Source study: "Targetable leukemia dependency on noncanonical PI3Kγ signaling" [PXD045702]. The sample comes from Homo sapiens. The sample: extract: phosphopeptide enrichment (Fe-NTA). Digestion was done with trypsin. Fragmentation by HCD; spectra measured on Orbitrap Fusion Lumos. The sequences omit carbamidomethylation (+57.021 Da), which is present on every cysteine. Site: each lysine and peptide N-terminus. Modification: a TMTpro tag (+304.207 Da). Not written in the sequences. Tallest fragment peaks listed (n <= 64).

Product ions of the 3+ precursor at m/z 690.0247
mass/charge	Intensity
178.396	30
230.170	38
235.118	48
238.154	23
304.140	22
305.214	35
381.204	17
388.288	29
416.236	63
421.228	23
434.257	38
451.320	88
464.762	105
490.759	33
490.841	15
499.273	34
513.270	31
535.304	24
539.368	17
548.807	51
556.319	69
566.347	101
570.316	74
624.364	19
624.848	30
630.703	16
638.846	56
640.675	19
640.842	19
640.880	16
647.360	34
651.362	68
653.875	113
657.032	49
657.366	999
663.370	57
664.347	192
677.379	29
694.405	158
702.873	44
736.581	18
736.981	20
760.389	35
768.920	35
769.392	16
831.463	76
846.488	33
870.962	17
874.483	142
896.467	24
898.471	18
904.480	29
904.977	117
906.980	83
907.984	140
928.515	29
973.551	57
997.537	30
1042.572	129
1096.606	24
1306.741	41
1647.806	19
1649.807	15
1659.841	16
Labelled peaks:
451.320  y1 +K
566.347  y2 +D
694.405  y3 +Q
831.463  y4 +H
416.236  y4^2
928.515  y5 +P
464.762  y5^2
434.257  b1 +E
535.304  b2 +T
664.347  b3 +E
874.483  b5 +PL
973.551  b6 +V
677.379  y3-NH3
997.537  y6-H3PO4
499.273  y6-H3PO4^2
1096.606  y7-H3PO4
548.807  y7-H3PO4^2
1306.741  y9-H3PO4
653.875  y9-H3PO4^2
768.920  y11-H3PO4^2
1042.572  b7-H3PO4
638.846  b9-H3PO4^2
760.389  b11-H3PO4^2
846.488  a5
657.366  parent-H3PO4^3
235.118  PH internal
305.214  cleaved tag
Possible identities:
1. ETEPLVS(ph)PHQDK	99%
Modified residues: phosphorylation on S7 | Protein's organism: Homo sapiens | Neutral mass: 2067.052 Da | Order not shown by the fragments: P4-L5